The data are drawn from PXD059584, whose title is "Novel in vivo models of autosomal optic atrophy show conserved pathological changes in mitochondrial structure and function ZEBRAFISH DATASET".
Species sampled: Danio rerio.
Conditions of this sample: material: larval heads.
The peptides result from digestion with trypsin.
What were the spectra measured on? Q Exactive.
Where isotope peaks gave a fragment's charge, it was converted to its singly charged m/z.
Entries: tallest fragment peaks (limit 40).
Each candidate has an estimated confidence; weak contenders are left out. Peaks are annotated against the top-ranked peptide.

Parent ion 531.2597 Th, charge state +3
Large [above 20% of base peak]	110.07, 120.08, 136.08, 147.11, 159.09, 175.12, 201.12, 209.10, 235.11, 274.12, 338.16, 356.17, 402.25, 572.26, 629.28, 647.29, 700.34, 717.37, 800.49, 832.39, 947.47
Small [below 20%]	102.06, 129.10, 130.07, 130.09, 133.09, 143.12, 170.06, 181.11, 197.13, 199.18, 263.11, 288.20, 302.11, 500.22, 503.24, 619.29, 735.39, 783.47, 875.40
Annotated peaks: y6+ at 832.39 | y5+ at 717.37 | Imm-F at 120.08 | Imm-W at 159.09 | internal FS at 235.11 | b6+ at 647.29 | Imm-H at 110.07 | y3+ at 402.25 | b2+ at 209.10 | y1+ at 175.12 | internal DW-CO at 274.12 | b3+ at 356.17 | b5-H2O+ at 572.26 | b6-H2O+ at 629.28 | y5-NH3+ at 700.34 | b3-H2O+ at 338.16 | Imm-E at 102.06 | b8+ at 875.40 | b4+ at 503.24 | a2+ at 181.11 | y2+ at 288.20 | internal DW at 302.11
Matches:
1. HAFFSGIDWENIR 0.99
PTMs: none; Molecular formula: C74H102N20O20; Precursor error: -0.4 ppm; Explained intensity: 72%; From protein: non-specific serine/threonine protein kinase (cdc42bpb, A0A8M9P2Q2); Location: 339-351; Protein's organism: Danio rerio